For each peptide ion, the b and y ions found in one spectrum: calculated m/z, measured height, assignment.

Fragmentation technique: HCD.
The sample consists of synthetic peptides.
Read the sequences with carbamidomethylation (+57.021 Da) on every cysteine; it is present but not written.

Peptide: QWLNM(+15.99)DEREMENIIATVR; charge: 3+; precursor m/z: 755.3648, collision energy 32
175.119 (28) = y1 | 274.187 (3) = y2 |
315.145 (25) = b2 | 375.235 (16) = y3 |
428.229 (11) = b3 | 446.272 (68) = y4 |
559.356 (100) = y5 | 666.359 (19) = y11²⁺ |
672.440 (20) = y6 | 730.880 (98) = y12²⁺ |
786.483 (31) = y7 | 788.393 (39) = y13²⁺ |
853.369 (3) = b13²⁺ | 861.911 (25) = y14²⁺ |
915.526 (17) = y8 | 918.933 (74) = y15²⁺ |
975.475 (74) = y16²⁺ | 1045.488 (9) = b17²⁺ |
1068.514 (11) = y17²⁺

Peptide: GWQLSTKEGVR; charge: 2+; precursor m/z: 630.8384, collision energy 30
175.119 (12) = y1 | 244.108 (57) = b2 |
331.209 (14) = y3 | 372.167 (57) = b3 |
388.717 (2) = y7²⁺ | 445.259 (10) = y8²⁺ |
460.251 (12) = y4 | 485.251 (11) = b4 |
509.288 (58) = y9²⁺ | 572.283 (2) = b5 |
588.346 (15) = y5 | 602.328 (13) = y10²⁺ |
689.394 (27) = y6 | 776.426 (100) = y7 |
889.510 (89) = y8 | 930.468 (2) = b8 |
1017.569 (51) = y9 | 1086.558 (2) = b10

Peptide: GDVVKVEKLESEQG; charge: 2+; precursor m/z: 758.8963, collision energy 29
204.098 (59) = y2 | 272.124 (100) = b3 |
333.140 (6) = y3 | 371.193 (39) = b4 |
420.173 (13) = y4 | 499.287 (22) = b5 |
549.215 (7) = y5 | 549.314 (8) = b10²⁺ |
573.804 (19) = y10²⁺ | 592.830 (8) = b11²⁺ |
598.356 (48) = b6 | 623.338 (33) = y11²⁺ |
657.351 (38) = b12²⁺ | 662.299 (10) = y6 |
721.380 (64) = b13²⁺ | 727.398 (35) = b7 |
730.386 (7) = y13²⁺ | 790.394 (25) = y7 |
855.493 (12) = b8 | 919.437 (34) = y8 |
968.578 (25) = b9 | 1018.505 (49) = y9 |
1097.620 (34) = b10 | 1146.600 (39) = y10 |
1184.652 (10) = b11 | 1245.668 (4) = y11 |
1313.695 (26) = b12

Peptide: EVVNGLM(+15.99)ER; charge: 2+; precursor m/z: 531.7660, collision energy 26
175.119 (5) = y1 | 229.118 (54) = b2 |
304.162 (7) = y2 | 328.187 (9) = b3 |
368.176 (17) = y6²⁺ | 417.711 (29) = y7²⁺ |
442.230 (2) = b4 | 451.197 (25) = y3 |
467.245 (2) = y8²⁺ | 499.251 (1) = b5 |
564.281 (14) = y4 | 621.302 (62) = y5 |
735.345 (100) = y6 | 834.414 (71) = y7 |
933.482 (1) = y8

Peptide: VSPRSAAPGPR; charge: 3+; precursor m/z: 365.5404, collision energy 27
175.119 (1) = y1 | 187.108 (9) = b2 |
213.627 (14) = y4²⁺ | 272.172 (2) = y2 |
329.193 (7) = y3 | 406.230 (1) = y8²⁺ |
412.225 (2) = b9²⁺ | 426.246 (23) = y4 |
454.757 (100) = y9²⁺ | 497.283 (2) = y5 |
498.273 (62) = y10²⁺ | 598.331 (3) = b6 |
655.352 (4) = y7 | 669.368 (6) = b7

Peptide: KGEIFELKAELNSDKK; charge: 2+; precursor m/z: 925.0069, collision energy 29
147.113 (14) = y1 | 275.208 (57) = y2 |
315.166 (20) = b3 | 390.235 (9) = y3 |
428.250 (33) = b4 | 575.319 (17) = b5 |
591.310 (16) = y5 | 787.907 (32) = b14²⁺ |
817.445 (44) = b7 | 832.449 (11) = y14²⁺ |
833.436 (18) = y7 | 851.954 (100) = b15²⁺ |
860.959 (87) = y15²⁺ | 904.473 (48) = y8 |
945.540 (29) = b8 | 1016.578 (16) = b9 |
1032.568 (48) = y9 | 1145.652 (52) = y10 |
1258.704 (18) = b11 | 1274.695 (28) = y11 |
1421.763 (29) = y12 | 1574.806 (30) = b14

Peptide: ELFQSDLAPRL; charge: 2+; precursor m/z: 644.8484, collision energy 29
132.102 (33) = y1 | 243.134 (76) = b2 |
288.203 (16) = y2 | 385.256 (79) = y3 |
390.202 (8) = b3 | 456.293 (59) = y4 |
569.377 (44) = y5 | 684.404 (32) = y6 |
771.436 (100) = y7 | 899.495 (27) = y8 |
1046.563 (18) = y9

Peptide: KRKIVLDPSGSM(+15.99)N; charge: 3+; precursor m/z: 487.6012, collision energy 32
133.061 (48) = y1 | 263.695 (1) = b4²⁺ |
280.096 (5) = y2 | 285.203 (1) = b2 |
313.229 (18) = b5²⁺ | 369.771 (26) = b6²⁺ |
413.298 (10) = b3 | 427.285 (78) = b7²⁺ |
475.811 (11) = b8²⁺ | 519.327 (22) = b9²⁺ |
526.382 (5) = b4 | 547.838 (58) = b10²⁺ |
591.354 (100) = b11²⁺ | 608.234 (3) = y6 |
625.451 (7) = b5 | 664.871 (15) = b12²⁺ |
738.535 (5) = b6 | 853.562 (29) = b7

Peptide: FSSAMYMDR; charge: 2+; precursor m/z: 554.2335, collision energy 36
175.119 (63) = y1 | 235.108 (21) = b2 |
290.146 (6) = y2 | 322.140 (3) = b3 |
393.177 (2) = b4 | 421.186 (22) = y3 |
584.250 (73) = y4 | 715.290 (59) = y5 |
786.327 (41) = y6 | 873.359 (100) = y7 |
960.391 (61) = y8

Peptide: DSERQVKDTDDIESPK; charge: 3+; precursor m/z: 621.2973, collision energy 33
147.113 (28) = y1 | 244.166 (100) = y2 |
331.198 (38) = y3 | 479.733 (76) = b8²⁺ |
530.257 (17) = b9²⁺ | 573.324 (25) = y5 |
574.278 (21) = y10²⁺ | 587.770 (25) = b10²⁺ |
616.269 (57) = b5 | 645.284 (43) = b11²⁺ |
688.351 (39) = y6 | 715.337 (89) = b6 |
803.378 (38) = y7 | 809.863 (18) = b14²⁺ |
1019.453 (52) = y9